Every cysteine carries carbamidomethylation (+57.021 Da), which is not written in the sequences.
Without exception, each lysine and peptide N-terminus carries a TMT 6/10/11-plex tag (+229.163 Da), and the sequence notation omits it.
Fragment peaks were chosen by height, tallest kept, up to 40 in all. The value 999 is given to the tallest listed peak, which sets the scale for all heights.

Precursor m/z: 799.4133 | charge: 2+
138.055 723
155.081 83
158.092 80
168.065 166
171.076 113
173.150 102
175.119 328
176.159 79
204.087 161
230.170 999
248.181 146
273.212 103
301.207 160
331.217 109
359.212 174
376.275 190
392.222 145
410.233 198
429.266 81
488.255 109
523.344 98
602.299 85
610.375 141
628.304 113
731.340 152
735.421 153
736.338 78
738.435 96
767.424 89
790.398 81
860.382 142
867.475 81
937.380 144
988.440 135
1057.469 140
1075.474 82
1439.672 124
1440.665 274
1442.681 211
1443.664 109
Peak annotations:
376.275	y1 +K
523.344	y2 +F
610.375	y3 +S
738.435	y4 +Q
867.475	y5 +E
359.212	b1 +E
488.255	b2 +E
602.299	b3 +N
731.340	b4 +E
860.382	b5 +E
988.440	b6 +Q
1075.474	b7 +S
1057.469	b7-H2O
331.217	a1
790.398	prec-H2O++
230.170	tag ion
Putative IDs:
- EENEEQSFK (0.90)
Modifications: only the fixed ones
Formula: C63[13C]8H110N14[15N]2O25
Monoisotopic mass: 1596.8037 Da
Error: +5.2 ppm
Intensity explained: 42%
Cleavages seen: 8 of 8
Organism: Mus musculus
Observed mass: 1596.812 Da

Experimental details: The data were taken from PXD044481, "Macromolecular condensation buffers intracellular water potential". Derived from Mus musculus. Conditions of this sample: material: primary lung fibroblasts; tmt channels: control, hypoosmotic, hyperosmotic, low temperature, high temperature (duplicates) mixed in one run. Cleavage enzyme: trypsin. Precursors were fragmented using HCD; instrument: Q Exactive.